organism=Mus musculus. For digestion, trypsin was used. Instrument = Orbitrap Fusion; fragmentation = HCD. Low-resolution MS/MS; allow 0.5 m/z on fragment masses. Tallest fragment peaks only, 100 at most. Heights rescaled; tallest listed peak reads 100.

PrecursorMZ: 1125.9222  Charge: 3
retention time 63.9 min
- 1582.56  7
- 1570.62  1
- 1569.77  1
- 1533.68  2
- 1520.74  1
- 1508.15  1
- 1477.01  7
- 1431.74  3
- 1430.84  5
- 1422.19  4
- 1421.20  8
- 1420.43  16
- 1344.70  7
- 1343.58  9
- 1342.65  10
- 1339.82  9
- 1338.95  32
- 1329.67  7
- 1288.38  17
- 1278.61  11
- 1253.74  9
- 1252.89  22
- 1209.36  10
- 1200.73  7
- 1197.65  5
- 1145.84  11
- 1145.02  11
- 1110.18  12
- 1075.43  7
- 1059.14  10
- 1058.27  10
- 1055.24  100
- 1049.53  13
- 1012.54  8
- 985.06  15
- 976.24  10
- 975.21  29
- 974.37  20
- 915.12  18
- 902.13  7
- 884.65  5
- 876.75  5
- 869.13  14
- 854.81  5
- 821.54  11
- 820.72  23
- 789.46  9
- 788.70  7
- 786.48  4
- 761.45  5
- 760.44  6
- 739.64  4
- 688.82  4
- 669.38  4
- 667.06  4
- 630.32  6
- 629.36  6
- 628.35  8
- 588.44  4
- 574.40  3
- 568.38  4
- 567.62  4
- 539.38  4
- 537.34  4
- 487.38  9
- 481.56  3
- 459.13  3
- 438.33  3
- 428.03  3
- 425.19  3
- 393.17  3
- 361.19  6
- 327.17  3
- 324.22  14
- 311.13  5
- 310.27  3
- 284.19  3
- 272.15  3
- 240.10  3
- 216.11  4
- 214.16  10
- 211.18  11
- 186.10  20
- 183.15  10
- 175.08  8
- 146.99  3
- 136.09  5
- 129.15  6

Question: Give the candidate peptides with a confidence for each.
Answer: NVPILYTASQACLQHPDVAAYKANRDLIYK
Confidence: 0.99

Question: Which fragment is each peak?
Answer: 146.99: y1 | 310.27: y2 | 1058.27: y18 2+ | 1145.02: y20 2+ | 1209.36: y21 2+ | 1252.89: y22 2+ | 1288.38: y23 2+ | 1338.95: y24 2+ | 1420.43: y25 2+ | 985.06: y26 3+ | 1055.24: y28 3+ | 214.16: b2 | 311.13: b3 | 537.34: b5 | 129.15: y1-H2O | 789.46: y6-H2O | 186.10: a2 | 820.72: b15 2+ or y14 2+ | 869.13: y15 2+ or b16 2+ | 136.09: imm. Y

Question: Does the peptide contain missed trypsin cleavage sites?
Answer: Yes, 2; the enzyme did not cut after K22 and R25.

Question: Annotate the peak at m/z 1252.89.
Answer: What appears at m/z 1252.89 is y22 2+, namely the last 22 residues (SQACLQHPDVAAYKANRDLIYK), charge 2+.

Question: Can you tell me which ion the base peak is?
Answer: Identity of m/z 1055.24: y28 3+ - the last 28 residues (PILYTASQACLQHPDVAAYKANRDLIYK), charge 3+.

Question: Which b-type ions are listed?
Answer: b2, b3 and b5.